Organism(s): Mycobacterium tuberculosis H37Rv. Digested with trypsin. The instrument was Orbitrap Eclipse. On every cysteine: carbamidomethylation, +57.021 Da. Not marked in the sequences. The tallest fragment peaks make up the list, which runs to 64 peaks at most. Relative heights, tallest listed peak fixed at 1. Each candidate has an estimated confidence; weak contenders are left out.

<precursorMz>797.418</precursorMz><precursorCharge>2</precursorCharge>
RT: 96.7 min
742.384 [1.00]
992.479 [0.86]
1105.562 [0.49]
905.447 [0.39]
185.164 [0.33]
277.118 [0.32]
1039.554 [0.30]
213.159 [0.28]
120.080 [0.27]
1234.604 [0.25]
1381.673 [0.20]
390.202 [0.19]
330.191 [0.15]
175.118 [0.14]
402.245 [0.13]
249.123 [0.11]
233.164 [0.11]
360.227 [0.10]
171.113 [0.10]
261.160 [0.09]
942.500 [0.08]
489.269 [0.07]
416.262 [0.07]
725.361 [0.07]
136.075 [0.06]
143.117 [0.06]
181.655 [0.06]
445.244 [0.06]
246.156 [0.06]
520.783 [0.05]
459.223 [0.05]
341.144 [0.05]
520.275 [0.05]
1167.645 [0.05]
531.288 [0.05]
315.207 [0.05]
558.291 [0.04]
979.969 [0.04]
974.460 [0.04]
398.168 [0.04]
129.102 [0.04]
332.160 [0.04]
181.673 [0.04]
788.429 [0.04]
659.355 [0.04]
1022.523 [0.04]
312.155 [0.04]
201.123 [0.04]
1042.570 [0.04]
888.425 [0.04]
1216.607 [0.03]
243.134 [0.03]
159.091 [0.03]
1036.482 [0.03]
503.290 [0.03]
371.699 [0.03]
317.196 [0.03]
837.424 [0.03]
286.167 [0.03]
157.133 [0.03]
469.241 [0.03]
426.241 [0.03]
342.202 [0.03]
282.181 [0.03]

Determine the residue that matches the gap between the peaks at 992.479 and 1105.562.
The interval measures 113.083 and matches leucine or isoleucine (L/I), residue mass 113.084.

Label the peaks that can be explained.
120.080 imm(F), 136.075 imm(Y), 175.118 y1, 185.164 a2, 201.123 int LS, 213.159 b2, 233.164 int LF-CO, 243.134 int EL, 246.156 y2, 249.123 int FE-CO, 261.160 int LF, 277.118 int FE, 341.144 int PNE, 360.227 b3, 371.699 y7^2, 390.202 int LFE, 398.168 int PNEG, 402.245 y4, 489.269 b4, 531.288 y5, 725.361 y7-NH3, 742.384 y7, 888.425 y8-NH3, 905.447 y8, 974.460 y9-H2O, 992.479 y9, 1105.562 y10, 1234.604 y11, 1381.673 y12

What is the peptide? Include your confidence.
VLFELSYPNEGVAR
Certainty: 0.99
Probably co-isolated: VALFGNDGANFDKPPSVQDVAAR [z=3] - 171.113 b2, 416.262 y4, 942.500 y9, 1039.554 y10, 1167.645 y11